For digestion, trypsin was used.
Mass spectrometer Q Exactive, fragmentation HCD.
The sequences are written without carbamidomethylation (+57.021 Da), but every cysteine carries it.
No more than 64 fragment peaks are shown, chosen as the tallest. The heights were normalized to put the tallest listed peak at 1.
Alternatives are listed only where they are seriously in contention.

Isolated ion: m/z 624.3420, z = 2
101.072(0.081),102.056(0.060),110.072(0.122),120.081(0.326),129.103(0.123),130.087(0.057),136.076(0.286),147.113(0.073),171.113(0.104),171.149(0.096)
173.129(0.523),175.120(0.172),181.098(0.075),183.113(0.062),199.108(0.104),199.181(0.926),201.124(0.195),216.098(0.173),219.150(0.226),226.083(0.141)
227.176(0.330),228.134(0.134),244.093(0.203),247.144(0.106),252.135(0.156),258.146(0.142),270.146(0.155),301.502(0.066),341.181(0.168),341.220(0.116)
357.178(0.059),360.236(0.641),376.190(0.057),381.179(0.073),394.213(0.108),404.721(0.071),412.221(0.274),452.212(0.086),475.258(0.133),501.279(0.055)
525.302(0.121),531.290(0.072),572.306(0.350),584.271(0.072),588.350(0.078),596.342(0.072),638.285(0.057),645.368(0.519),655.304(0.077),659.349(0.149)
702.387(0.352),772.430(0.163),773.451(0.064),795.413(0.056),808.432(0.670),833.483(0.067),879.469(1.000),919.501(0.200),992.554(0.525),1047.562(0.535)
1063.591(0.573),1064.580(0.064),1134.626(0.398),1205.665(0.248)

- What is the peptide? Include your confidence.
  #1 TVGAFLQDIQR, probability 99%

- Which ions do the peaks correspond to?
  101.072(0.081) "imm Q",102.056(0.060) "none",110.072(0.122) "none",120.081(0.326) "imm F",129.103(0.123) "none",130.087(0.057) "none",136.076(0.286) "none",147.113(0.073) "none",171.113(0.104) "none",171.149(0.096) "none"
173.129(0.523) "a2",175.120(0.172) "y1",181.098(0.075) "none",183.113(0.062) "b2-18",199.108(0.104) "none",199.181(0.926) "none",201.124(0.195) "b2",216.098(0.173) "none",219.150(0.226) "none",226.083(0.141) "none"
227.176(0.330) "none",228.134(0.134) "none",244.093(0.203) "none",247.144(0.106) "none",252.135(0.156) "none",258.146(0.142) "b3",270.146(0.155) "none",301.502(0.066) "none",341.181(0.168) "none",341.220(0.116) "none"
357.178(0.059) "none",360.236(0.641) "none",376.190(0.057) "none",381.179(0.073) "none",394.213(0.108) "none",404.721(0.071) "none",412.221(0.274) "none",452.212(0.086) "none",475.258(0.133) "none",501.279(0.055) "none"
525.302(0.121) "none",531.290(0.072) "y4",572.306(0.350) "none",584.271(0.072) "none",588.350(0.078) "none",596.342(0.072) "none",638.285(0.057) "none",645.368(0.519) "none",655.304(0.077) "none",659.349(0.149) "y5"
702.387(0.352) "none",772.430(0.163) "y6",773.451(0.064) "none",795.413(0.056) "none",808.432(0.670) "none",833.483(0.067) "none",879.469(1.000) "none",919.501(0.200) "y7",992.554(0.525) "none",1047.562(0.535) "y9"
1063.591(0.573) "none",1064.580(0.064) "none",1134.626(0.398) "none",1205.665(0.248) "none"

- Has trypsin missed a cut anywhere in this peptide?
  Zero.

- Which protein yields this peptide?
  Calcium uniporter regulatory subunit MCUb (MCUB, A0A8V0XHW3, Gallus gallus), residues 162 to 172.

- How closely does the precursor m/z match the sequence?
  Compared with the calculated m/z (624.3408), the error amounts to +2.0 ppm.

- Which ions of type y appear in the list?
  y1, y4, y5, y6, y7 and y9.